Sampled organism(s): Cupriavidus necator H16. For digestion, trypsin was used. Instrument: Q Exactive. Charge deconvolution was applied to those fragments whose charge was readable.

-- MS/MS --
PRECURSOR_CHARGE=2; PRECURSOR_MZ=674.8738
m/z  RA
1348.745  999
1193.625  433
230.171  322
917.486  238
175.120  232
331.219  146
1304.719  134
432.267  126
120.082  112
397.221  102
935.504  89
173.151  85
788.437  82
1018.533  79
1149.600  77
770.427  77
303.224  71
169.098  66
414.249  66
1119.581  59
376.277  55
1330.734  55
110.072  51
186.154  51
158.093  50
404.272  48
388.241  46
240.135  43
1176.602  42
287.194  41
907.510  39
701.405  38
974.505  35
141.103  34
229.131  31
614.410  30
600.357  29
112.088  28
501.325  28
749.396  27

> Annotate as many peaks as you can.
y1+ +R (175.120), y4+ +PAA (414.249), y7+ +TSF (749.396), y9+ +PA (917.486), y10+ +T (1018.533), b1+ +[TMT6plex]-T (331.219), b2+ +T (432.267), b4+ +PA (600.357), b5+ +T (701.405), b6+ +S (788.437), b7+ +F (935.504), y1-NH3+ (158.093), y2-NH3+ (229.131), y4-NH3+ (397.221), b6-H2O+ (770.427), a1+ (303.224), a2+ (404.272), a3+ (501.325), a7+ (907.510), p+ (1348.745), int. PAA (240.135), R-NH3 immonium (112.088), F immonium (120.082), intact tag (230.171)

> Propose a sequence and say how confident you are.
- [TMT6plex]-TTPATSFPAAR | firm, 99%

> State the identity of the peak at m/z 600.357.
Ion: b4+. m/z: 600.357. Corresponds to the first 4 residues (TTPA), charge 1+.

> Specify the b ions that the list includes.
b1, b2, b4, b5, b6 and b7.

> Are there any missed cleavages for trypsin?
No.

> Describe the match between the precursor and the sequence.
The calculated m/z is 674.8748, so the error is -1.4 ppm.